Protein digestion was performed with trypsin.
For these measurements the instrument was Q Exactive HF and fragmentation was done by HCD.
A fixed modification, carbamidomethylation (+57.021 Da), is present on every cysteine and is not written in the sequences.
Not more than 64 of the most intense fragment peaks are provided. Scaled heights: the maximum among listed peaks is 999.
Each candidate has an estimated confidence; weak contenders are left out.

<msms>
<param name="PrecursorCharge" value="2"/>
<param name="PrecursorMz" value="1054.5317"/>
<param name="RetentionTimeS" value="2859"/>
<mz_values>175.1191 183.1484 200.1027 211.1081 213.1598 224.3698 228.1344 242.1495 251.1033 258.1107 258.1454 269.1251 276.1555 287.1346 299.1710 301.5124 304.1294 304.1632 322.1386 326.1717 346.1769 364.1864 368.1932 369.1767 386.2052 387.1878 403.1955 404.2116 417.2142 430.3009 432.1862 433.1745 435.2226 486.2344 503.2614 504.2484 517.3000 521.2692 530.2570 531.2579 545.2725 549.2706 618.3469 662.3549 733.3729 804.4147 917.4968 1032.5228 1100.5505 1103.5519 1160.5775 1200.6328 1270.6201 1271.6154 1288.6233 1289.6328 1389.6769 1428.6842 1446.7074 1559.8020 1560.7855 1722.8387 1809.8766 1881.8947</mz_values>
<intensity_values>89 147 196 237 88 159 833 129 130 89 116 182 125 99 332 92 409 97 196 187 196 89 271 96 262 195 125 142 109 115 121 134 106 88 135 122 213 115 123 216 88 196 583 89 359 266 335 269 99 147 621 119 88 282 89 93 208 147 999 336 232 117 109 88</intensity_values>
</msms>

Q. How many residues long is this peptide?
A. 20 residues in total.

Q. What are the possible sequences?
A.
1. VQASYIGTQGADLADTLQEK (almost certain, 99%)

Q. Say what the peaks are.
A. 200.1027 (internal-QA) | 211.1081 (b(2)-NH3+) | 228.1344 (b(2)+) | 242.1495 (internal-LQ) | 251.1033 (internal-SY) | 258.1107 (internal-QE) | 258.1454 (y(2)-H2O+) | 269.1251 (internal-QAS-H2O) | 276.1555 (y(2)+) | 287.1346 (internal-QAS) | 299.1710 (b(3)+) | 304.1294 (internal-ASY-H2O) | 322.1386 (internal-ASY) | 346.1769 (internal-SYI-H2O) | 364.1864 (internal-SYI) | 368.1932 (b(4)-H2O+) | 369.1767 (b(4)-NH3+) | 386.2052 (b(4)+) | 387.1878 (y(3)-NH3+) | 404.2116 (y(3)+) | 435.2226 (internal-ASYI) | 517.3000 (y(4)+) | 521.2692 (a(5)+) | 531.2579 (b(5)-H2O+) | 549.2706 (b(5)+) | 618.3469 (y(5)+) | 662.3549 (b(6)+) | 733.3729 (y(6)+) | 804.4147 (y(7)+) | 917.4968 (y(8)+) | 1032.5228 (y(9)+) | 1103.5519 (y(10)+) | 1160.5775 (y(11)+) | 1270.6201 (y(12)-H2O+) | 1271.6154 (y(12)-NH3+) | 1288.6233 (y(12)+) | 1289.6328 (y(12)+ 13C) | 1389.6769 (y(13)+) | 1428.6842 (y(14)-H2O+) | 1446.7074 (y(14)+) | 1559.8020 (y(15)+) | 1722.8387 (y(16)+) | 1809.8766 (y(17)+)